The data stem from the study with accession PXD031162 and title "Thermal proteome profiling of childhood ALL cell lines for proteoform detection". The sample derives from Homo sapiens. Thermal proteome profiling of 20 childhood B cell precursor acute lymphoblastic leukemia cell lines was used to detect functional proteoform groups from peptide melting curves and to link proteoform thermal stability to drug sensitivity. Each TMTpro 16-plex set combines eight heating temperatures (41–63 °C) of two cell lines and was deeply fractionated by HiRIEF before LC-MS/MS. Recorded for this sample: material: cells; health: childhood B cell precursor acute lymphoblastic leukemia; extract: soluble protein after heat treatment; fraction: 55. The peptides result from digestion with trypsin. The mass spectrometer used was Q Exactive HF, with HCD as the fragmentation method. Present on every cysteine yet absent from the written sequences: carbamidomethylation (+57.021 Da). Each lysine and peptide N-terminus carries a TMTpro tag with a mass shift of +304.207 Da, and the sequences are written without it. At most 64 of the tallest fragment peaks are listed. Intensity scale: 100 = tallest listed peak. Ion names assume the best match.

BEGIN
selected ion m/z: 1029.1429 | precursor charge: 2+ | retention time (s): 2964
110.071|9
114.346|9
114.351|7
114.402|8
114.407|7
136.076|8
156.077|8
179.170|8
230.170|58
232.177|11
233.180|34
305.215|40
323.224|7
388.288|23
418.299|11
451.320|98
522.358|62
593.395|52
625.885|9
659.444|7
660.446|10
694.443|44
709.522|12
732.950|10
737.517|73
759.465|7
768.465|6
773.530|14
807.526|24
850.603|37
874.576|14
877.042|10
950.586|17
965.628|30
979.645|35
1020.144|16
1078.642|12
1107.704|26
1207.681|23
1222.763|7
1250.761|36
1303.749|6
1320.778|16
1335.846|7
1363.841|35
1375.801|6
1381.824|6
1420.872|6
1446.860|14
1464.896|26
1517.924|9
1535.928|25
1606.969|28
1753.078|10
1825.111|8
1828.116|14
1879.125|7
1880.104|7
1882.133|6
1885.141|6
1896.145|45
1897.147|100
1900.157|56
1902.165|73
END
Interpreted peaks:
y1 +K: 451.320
y2 +A: 522.358
y3 +A: 593.395
y4 +T: 694.443
y5 +L: 807.526
y6 +E(me): 950.586
y7 +Q: 1078.642
y8 +E: 1207.681
y9 +I: 1320.778
b1 +K: 737.517
b2 +I: 850.603
b3 +E: 979.645
b4 +Q: 1107.704
b5 +E(me): 1250.761
b5++: 625.885
b6 +L: 1363.841
b7 +T: 1464.896
b7++: 732.950
b8 +A: 1535.928
b8++: 768.465
b9 +A: 1606.969
y9-NH3: 1303.749
b8-H2O: 1517.924
b8-H2O++: 759.465
a1: 709.522
a5: 1222.763
a6: 1335.846
p-H2O++: 1020.144
intact tag: 305.215
Rank 1: KIEQE(me)LTAAK
Probability: 0.90
Mods: methylation on E5
Elemental formula: C74[13C]21H164N16[15N]6O26
Calculated monoisotopic mass: 2056.2714 Da
Intensity explained: 55%
Bond coverage: 9 of 9
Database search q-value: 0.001
From protein: Charged multivesicular body protein 4b (CHMP4B, Q9H444)
Position in protein: 46-55
Taxon: Homo sapiens
Order not fixed by the main ion series: none